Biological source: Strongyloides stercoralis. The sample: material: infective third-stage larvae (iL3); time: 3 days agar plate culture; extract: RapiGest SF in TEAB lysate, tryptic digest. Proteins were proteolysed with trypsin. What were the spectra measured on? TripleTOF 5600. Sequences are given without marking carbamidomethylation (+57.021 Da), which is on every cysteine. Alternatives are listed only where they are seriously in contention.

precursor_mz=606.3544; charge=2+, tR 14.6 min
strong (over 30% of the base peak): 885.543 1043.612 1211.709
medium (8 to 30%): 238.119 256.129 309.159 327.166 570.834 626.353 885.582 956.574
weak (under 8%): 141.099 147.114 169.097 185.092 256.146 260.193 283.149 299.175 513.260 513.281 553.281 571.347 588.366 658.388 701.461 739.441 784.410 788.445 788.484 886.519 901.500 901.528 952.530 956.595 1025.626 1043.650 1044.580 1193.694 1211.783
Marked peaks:
147.114 y1 +K
260.193 y2 +L
588.366 y5 +TNI
701.461 y6 +I
788.484 y7 +S
885.543 y8 +P
956.574 y9 +A
1043.612 y10 +S
570.834 y11 2+ +P
169.097 b2 +AP
256.129 b3 +S
327.166 b4 +A
571.347 y5-NH3
238.119 b3-H2O
309.159 b4-H2O
185.092 int. PS
626.353 int. PSITNI
Likeliest peptide: APSAPSITNILK (0.99)
Mods: none | Chemical formula: C54H94N14O17 | Calculated monoisotopic mass: 1210.6921 Da | Precursor mass error: +1.7 ppm | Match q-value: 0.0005 | Order not fixed by the main ion series: T8-I10